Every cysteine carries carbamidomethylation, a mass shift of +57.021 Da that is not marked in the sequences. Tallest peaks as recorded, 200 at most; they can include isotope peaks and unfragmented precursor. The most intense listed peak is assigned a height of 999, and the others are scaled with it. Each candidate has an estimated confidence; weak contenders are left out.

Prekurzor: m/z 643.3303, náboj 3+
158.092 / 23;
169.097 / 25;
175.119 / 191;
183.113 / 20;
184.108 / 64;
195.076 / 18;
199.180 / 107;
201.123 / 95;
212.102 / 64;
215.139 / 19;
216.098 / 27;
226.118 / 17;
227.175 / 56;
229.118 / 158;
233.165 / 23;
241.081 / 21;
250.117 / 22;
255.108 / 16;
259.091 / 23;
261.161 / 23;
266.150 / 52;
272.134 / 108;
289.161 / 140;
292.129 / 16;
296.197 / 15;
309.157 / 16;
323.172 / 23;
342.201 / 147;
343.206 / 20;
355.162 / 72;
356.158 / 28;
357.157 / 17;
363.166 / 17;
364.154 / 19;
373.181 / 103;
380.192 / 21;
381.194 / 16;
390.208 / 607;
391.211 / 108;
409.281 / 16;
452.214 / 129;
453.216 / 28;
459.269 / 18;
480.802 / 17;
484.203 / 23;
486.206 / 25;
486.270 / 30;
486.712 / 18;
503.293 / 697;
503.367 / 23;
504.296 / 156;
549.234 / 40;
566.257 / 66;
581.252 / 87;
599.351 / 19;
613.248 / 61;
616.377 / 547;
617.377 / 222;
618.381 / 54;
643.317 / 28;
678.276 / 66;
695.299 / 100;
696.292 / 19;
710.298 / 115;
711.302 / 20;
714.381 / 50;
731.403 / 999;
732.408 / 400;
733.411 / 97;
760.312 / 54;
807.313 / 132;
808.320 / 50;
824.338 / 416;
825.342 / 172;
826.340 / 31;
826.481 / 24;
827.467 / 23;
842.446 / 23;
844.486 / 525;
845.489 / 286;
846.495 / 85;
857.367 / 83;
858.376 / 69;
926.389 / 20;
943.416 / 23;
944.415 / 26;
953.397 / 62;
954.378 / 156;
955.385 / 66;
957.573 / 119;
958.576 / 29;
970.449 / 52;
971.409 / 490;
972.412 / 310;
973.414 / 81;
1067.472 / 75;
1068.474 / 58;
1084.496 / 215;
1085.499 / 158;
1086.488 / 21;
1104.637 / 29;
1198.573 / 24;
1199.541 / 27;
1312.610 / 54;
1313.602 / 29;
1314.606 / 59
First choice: NPPAGEEEFLLDLITNR (confident, 99%)
PTMs: none
Chemical formula: C85H134N22O29
Precursor mass error: +0.2 ppm
Share of listed intensity explained: 92%
Bonds covered: 14 of 16
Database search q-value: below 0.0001
Protein: Aconitate hydratase B (acnB, Q9I2V5)
Neutral mass: 1926.969 Da
Peak labels: {"175.119": "y1", "289.161": "y2", "390.208": "y3", "503.293": "y4", "616.377": "y5", "731.403": "y6", "844.486": "y7", "957.573": "y8", "1104.637": "y9", "212.102": "b2", "309.157": "b3", "380.192": "b4", "566.257": "b6", "695.299": "b7", "824.338": "b8", "971.409": "b9", "1084.496": "b10", "1312.610": "b12", "158.092": "y1-NH3", "272.134": "y2-NH3", "373.181": "y3-NH3", "486.270": "y4-NH3", "599.351": "y5-NH3", "714.381": "y6-NH3", "826.481": "y7-H2O", "827.467": "y7-NH3", "195.076": "b2-NH3", "292.129": "b3-NH3", "363.166": "b4-NH3", "549.234": "b6-NH3", "678.276": "b7-NH3", "807.313": "b8-NH3", "953.397": "b9-H2O", "954.378": "b9-NH3", "1067.472": "b10-NH3", "184.108": "a2", "943.416": "a9", "169.097": "PA internal", "199.180": "LL-CO internal", "201.123": "LD-CO internal", "215.139": "IT internal", "216.098": "TN internal", "226.118": "PAG internal", "227.175": "LL internal", "229.118": "LD internal", "233.165": "FL-CO internal", "241.081": "EE-H2O internal", "259.091": "EE internal", "261.161": "FL internal", "266.150": "PPA internal", "323.172": "PPAG internal", "342.201": "LLD internal", "355.162": "PAGE internal", "452.214": "PPAGE internal", "484.203": "PAGEE internal", "581.252": "PPAGEE internal", "613.248": "PAGEEE internal", "343.206": "LLD internal isotope", "391.211": "y3 isotope", "453.216": "PPAGE internal isotope", "504.296": "y4 isotope", "617.377": "y5 isotope", "618.381": "y5 2nd isotope", "732.408": "y6 isotope", "733.411": "y6 2nd isotope", "808.320": "b8-NH3 isotope", "825.342": "b8 isotope", "826.340": "b8 2nd isotope", "845.489": "y7 isotope", "846.495": "y7 2nd isotope", "944.415": "a9 isotope", "955.385": "b9-NH3 isotope", "958.576": "y8 isotope", "972.412": "b9 isotope", "973.414": "b9 2nd isotope", "1068.474": "b10-NH3 isotope", "1085.499": "b10 isotope", "1313.602": "b12 isotope"}

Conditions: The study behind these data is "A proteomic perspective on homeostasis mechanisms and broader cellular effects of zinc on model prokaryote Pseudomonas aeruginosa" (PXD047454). Source organism: Pseudomonas aeruginosa PAO1. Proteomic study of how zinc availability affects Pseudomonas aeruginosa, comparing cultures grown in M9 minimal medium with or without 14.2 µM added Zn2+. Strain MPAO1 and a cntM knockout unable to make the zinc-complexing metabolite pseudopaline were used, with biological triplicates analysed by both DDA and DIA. The protease used was trypsin. Note that the instrument was Q Exactive.